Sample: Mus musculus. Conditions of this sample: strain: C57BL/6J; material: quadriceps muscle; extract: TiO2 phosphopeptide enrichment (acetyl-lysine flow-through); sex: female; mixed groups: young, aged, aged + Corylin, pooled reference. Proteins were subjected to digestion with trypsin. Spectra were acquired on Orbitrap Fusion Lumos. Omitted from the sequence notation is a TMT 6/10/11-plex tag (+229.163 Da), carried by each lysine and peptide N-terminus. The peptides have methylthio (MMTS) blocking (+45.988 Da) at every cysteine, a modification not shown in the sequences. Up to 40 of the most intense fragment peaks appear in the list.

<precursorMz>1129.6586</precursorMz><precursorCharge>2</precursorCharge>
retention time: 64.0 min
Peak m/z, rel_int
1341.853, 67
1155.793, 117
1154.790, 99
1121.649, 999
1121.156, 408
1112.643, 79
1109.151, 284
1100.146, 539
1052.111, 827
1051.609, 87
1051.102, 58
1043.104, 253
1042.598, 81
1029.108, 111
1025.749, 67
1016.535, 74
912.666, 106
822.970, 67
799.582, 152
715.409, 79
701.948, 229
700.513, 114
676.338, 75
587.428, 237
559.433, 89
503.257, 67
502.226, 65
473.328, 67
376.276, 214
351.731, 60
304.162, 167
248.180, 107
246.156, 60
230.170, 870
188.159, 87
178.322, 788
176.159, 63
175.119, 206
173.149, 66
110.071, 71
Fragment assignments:
* 175.119 = y1 +R
* 304.162 = y2 +E
* 676.338 = y5 +RSE
* 587.428 = b1 +K
* 700.513 = b2 +L
* 799.582 = b3 +V
* 912.666 = b4 +I
* 1025.749 = b5 +L
* 1154.790 = b6 +E
* 1042.598 = b14(2+)
* 502.226 = y4-18
* 559.433 = a1
* 1121.156 = precursor-17(2+)
* 230.170 = cleaved tag
* 1121.649 = precursor-17(2+) M+1
* 1155.793 = b6 M+1
First choice: KLVILEGELERSEER [good, 95%]
Modified residues: only the fixed ones; Order taken from the database: G7-E10, R11-E13